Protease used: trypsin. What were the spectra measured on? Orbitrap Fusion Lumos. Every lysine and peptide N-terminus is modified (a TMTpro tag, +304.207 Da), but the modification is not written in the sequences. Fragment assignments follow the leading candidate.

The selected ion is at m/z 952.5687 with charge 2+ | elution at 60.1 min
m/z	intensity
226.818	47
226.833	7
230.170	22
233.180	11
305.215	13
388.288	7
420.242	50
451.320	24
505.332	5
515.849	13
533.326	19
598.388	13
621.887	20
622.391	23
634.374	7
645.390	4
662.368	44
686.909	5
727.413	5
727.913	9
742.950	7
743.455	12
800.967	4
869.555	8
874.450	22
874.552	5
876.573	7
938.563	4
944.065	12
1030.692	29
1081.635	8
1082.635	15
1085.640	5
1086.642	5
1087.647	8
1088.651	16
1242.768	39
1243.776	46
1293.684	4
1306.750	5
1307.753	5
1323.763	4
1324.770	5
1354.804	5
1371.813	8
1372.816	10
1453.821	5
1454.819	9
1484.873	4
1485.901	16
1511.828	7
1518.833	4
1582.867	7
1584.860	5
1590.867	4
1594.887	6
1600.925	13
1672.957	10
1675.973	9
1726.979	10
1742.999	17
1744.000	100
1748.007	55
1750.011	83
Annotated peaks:
| m/z | ion |
|---|---|
| 451.320 | y1 |
| 598.388 | y2 |
| 1030.692 | y3 |
| 1242.768 | y5 |
| 621.887 | y5^2 |
| 1371.813 | y6 |
| 742.950 | y7^2 |
| 420.242 | b1 |
| 533.326 | b2 |
| 662.368 | b3 |
| 874.450 | b5 |
| 1306.750 | b6 |
| 1453.821 | b7 |
| 727.413 | b7^2 |
| 505.332 | a2 |
| 634.374 | a3 |
| 944.065 | p-17^2 |
| 645.390 | int(PDK) |
| 305.215 | whole tag |
| 622.391 | y5^2 isotope |
| 743.455 | y7^2 isotope |
| 1243.776 | y5 isotope |
| 1307.753 | b6 isotope |
| 1372.816 | y6 isotope |
| 1454.819 | b7 isotope |
Best match: DIEPDKFK (99%)
Modifications: only the fixed ones; Formula: C69[13C]21H145N13[15N]6O24; Precursor mass error: -0.4 ppm; Cleavages seen: 6 of 7; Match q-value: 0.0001; Neutral mass: 1903.123 Da